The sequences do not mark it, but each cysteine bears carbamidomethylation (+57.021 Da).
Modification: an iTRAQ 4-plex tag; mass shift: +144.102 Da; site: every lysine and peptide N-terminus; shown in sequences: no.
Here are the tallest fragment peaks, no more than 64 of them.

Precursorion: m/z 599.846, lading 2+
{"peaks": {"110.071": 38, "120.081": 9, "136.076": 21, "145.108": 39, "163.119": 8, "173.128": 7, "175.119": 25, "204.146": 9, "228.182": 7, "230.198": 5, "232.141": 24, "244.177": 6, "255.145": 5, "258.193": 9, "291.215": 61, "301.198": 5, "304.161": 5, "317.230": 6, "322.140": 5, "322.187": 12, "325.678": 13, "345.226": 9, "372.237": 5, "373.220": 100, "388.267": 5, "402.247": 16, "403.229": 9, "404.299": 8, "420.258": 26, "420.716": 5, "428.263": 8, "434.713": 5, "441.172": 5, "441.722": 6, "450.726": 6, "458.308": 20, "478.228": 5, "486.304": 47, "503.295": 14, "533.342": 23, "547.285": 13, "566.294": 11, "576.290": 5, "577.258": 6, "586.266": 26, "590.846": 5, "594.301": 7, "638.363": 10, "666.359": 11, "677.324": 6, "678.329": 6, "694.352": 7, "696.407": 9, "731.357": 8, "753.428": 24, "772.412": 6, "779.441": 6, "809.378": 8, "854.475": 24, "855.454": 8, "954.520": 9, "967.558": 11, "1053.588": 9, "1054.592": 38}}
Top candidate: SLTGYLEK
Assignment confidence: fairly confident
Modifications: only the fixed ones
Elemental formula: C49[13C]6H91N11[15N]2O16
Monoisotopic mass: 1197.6849 Da
Share of listed intensity explained: 40%
Backbone bonds with an ion: 7 of 7
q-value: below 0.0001
Observed mass: 1197.677 Da
Stretches of unproven order: none
Ion assignments: imm Y = 136.076; tag ion = 145.108; a1 = 204.146; b1 = 232.141; y1 = 291.215; a2 = 317.230; internal TGY = 322.140; b2 = 345.226; y2-H2O = 402.247; y2-NH3 = 403.229; y2 = 420.258; b3-H2O = 428.263; b4 = 503.295; y3 = 533.342; prec-H2O++ = 590.846; a5 = 638.363; b5 = 666.359; y4 = 696.407; y5 = 753.428; b6 = 779.441; y6 = 854.475; y7 = 967.558

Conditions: The biological material was derived from Mus musculus. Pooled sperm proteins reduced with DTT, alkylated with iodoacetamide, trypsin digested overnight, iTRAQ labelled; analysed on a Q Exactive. Cleaved with trypsin. These spectra were measured on Q Exactive.